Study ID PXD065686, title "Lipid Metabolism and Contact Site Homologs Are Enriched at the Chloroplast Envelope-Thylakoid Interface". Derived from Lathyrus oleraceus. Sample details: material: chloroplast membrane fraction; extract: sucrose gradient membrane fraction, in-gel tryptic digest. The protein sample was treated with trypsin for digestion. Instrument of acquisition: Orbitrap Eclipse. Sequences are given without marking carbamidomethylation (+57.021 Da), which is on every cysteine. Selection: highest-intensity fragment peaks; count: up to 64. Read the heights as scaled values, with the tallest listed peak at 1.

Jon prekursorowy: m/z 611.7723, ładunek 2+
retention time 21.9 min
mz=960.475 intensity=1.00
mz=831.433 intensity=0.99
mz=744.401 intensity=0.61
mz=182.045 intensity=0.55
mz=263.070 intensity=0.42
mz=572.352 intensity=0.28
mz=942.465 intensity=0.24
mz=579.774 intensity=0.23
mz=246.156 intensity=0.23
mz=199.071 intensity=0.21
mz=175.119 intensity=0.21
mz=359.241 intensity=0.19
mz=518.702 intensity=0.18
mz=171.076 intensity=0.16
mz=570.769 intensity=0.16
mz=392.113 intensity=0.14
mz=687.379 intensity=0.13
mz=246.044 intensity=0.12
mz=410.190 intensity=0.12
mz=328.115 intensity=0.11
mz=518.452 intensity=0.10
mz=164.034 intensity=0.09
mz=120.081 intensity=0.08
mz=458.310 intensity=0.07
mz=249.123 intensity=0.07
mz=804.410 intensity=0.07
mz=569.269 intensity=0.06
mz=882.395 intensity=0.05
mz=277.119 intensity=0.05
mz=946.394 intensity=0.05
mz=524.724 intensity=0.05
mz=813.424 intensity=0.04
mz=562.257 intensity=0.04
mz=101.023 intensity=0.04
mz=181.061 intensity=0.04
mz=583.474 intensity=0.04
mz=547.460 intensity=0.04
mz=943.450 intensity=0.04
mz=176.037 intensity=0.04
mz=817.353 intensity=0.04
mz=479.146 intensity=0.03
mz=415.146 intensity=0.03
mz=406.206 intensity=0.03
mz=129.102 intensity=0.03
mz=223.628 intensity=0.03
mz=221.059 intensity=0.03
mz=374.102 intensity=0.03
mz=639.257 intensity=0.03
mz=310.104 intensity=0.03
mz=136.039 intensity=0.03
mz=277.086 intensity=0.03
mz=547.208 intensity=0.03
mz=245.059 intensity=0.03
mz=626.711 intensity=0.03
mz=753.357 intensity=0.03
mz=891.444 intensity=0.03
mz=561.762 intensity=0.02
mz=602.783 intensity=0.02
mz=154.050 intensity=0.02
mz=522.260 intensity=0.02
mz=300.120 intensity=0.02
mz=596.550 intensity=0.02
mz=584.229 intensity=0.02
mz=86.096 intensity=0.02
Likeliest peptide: DM(ox)ESGDNVIAR
P(correct): 0.99
Competing matches: n/a
PTMs: oxidation on M2
Calculated monoisotopic mass: 1221.5296 Da
Error: +0.4 ppm
Matched intensity: 66%
Bonds covered: 9 of 10
Source protein: Embryo defective 1703 (KIW84_045466, A0A9D4XNW4)
Organism: Pisum sativum
Measured neutral mass: 1221.530 Da
Order not shown by the fragments: D1-M2
Annotated peaks: y9 960.48 | y8 831.43 | y7 744.40 | b2 263.07 | y5 572.35 | y9-H2O 942.47 | precursor-CH4SO++ 579.77 | y2 246.16 | b2-CH4SO 199.07 | y1 175.12 | y3 359.24 | b3 392.11 | y6 687.38 | b3-CH4SO 328.12 | y4 458.31 | y8-H2O 813.42 | y9-NH3 943.45 | b4 479.15 | b4-CH4SO 415.15 | b3-H2O 374.10 | int(M(ox)E) 277.09 | b2-H2O 245.06 | Imm-L/I 86.10